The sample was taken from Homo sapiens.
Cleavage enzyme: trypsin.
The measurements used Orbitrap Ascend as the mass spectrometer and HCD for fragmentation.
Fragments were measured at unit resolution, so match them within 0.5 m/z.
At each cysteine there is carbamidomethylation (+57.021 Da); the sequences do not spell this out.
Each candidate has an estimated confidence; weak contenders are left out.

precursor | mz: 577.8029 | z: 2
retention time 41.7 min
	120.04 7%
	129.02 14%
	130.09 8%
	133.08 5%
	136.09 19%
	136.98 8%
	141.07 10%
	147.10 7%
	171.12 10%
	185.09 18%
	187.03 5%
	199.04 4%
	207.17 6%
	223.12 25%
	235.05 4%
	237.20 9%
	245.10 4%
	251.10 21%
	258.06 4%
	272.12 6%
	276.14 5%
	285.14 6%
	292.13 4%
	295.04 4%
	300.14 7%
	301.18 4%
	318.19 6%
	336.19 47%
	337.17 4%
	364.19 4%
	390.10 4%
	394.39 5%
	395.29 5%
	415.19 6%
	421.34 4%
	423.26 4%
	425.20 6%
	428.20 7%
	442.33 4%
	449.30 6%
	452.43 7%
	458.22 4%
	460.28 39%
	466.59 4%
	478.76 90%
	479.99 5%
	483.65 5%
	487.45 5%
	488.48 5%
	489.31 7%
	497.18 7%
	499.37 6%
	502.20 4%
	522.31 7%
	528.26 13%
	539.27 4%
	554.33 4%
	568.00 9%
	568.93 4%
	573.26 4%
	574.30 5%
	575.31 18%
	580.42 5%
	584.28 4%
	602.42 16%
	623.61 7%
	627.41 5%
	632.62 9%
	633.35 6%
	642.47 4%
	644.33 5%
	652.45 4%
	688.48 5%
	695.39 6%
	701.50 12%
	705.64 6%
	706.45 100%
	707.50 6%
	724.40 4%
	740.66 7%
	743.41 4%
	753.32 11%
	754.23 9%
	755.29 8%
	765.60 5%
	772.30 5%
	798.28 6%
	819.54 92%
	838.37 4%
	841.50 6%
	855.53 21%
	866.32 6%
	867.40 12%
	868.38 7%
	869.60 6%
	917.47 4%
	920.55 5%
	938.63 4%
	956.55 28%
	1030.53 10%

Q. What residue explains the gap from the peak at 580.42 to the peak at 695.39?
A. The observed gap, 114.97, agrees with the residue mass of aspartate (D), 115.03.

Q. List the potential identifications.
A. VVHIMDFQR[Label:13C(6)15N(4)]
Est. probability: 99%

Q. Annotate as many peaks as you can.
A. 706.45 -> y5; 819.54 -> y6; 478.76 -> y7²⁺; 336.19 -> b3; 460.28 -> y3; 956.55 -> y7; 185.09 -> y1; 575.31 -> y4; 528.26 -> y8²⁺; 171.12 -> a2; 120.04 -> immonium F; 318.19 -> b3-H2O; 449.30 -> b4; 695.39 -> b6; 707.50 -> y5+i; 580.42 -> b5; 199.04 -> b2

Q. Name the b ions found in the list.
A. b2, b3, b4, b5 and b6.